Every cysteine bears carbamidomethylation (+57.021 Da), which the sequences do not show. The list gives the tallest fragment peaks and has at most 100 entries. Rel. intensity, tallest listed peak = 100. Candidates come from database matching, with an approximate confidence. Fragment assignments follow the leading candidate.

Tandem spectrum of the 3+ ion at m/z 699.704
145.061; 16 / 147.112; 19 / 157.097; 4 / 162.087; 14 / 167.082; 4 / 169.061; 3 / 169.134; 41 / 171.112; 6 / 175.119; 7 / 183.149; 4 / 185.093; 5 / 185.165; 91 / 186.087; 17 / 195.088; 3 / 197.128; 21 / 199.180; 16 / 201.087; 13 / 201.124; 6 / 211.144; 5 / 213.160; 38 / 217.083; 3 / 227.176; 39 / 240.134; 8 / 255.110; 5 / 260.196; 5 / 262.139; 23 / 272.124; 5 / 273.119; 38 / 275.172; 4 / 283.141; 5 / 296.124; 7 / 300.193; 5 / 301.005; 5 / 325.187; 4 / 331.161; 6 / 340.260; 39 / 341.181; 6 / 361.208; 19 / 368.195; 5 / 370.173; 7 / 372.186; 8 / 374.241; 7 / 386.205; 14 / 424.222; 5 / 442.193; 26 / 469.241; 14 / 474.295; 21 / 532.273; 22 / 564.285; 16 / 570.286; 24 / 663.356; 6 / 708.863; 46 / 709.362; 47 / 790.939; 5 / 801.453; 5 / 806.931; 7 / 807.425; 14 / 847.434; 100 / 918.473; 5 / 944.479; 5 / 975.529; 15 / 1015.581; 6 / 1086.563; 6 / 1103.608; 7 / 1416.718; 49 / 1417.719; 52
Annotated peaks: 847.434 (y8), 185.165 (a2), 1417.719 (b14-NH3), 1416.718 (y13), 709.362 (b14-NH3 2+), 708.863 (y13 2+), 169.134 (PV-CO internal), 213.160 (b2), 273.119 (SGQ internal), 442.193 (PSEQ internal), 570.286 (PSEQK internal), 197.128 (PV internal), 147.112 (y1), 186.087 (GQ internal), 145.061 (SG internal), 564.285 (y5), 975.529 (y9), 386.205 (EQK internal), 806.931 (y15 2+), 370.173 (SGQP internal), 1103.608 (y10), 663.356 (y6), 201.124 (LS internal), 1086.563 (y10-NH3), 341.181 (PSVG internal), 255.110 (SGQ-H2O internal), 185.093 (PS internal), 300.193 (b3), 260.196 (y2), 283.141 (GQP internal), 368.195 (EQK-H2O internal), 424.222 (y8 2+), 157.097 (VG internal), 167.082 (PS-H2O internal), 325.187 (QPV internal), 217.083 (SE internal)
Ranking:
* VLSGQPVPSEQKPSVGCSIK, 99%
Mods: only the fixed ones; Monoisotopic mass: 2096.0936 Da; Intensity explained: 70%; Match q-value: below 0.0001; Precursor neutral mass: 2096.090 Da; Stretches of unproven order: V1-L2, G4-Q5, P6-V7, P8-E10, P13-S14, G16-S18

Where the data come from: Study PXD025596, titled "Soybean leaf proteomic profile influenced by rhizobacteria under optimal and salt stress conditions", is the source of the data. The biological material was derived from Glycine max. Sample conditions: material: leaf; setting: growth chamber, vermiculite; time: 28 days after planting. Proteins were digested with trypsin. Which instrument? Q Exactive HF.